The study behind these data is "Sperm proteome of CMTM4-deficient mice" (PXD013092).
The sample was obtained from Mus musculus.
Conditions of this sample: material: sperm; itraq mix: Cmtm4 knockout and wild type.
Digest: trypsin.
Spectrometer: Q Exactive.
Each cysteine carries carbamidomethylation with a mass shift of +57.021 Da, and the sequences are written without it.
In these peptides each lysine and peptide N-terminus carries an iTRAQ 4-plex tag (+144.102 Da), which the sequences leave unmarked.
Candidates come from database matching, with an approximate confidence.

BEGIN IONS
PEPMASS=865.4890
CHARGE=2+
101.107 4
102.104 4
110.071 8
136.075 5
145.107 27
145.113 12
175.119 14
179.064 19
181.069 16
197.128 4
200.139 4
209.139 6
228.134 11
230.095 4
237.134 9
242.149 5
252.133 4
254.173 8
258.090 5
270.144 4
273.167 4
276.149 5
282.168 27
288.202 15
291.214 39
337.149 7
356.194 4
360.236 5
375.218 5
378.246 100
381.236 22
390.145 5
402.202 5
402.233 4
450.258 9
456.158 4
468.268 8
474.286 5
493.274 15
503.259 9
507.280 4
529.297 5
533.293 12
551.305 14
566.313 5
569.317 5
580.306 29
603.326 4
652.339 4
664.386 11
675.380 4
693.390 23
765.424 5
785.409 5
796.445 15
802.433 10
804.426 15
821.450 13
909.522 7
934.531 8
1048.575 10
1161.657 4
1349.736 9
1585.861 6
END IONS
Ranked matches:
1. HVSTLNIQLSDSK (confidence 99%)
Modified residues: only the fixed ones; Theoretical neutral mass: 1728.9614 Da; Precursor mass error: +1.2 ppm; Bonds covered: 12 of 12; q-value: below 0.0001
What each peak is: 110.071 is H immonium, 200.139 is LN-CO internal, 228.134 is LN internal, 242.149 is IQ internal, 254.173 is a(1), 282.168 is b(1), 291.214 is y(1), 356.194 is NIQ internal, 360.236 is y(2)-H2O, 378.246 is y(2), 381.236 is b(2), 450.258 is b(3)-H2O, 468.268 is b(3), 493.274 is y(3), 551.305 is b(4)-H2O, 569.317 is b(4), 580.306 is y(4), 664.386 is b(5)-H2O, 693.390 is y(5), 796.445 is b(6), 804.426 is y(6)-NH3, 821.450 is y(6), 909.522 is b(7), 934.531 is y(7), 1048.575 is y(8), 1161.657 is y(9), 1349.736 is y(11)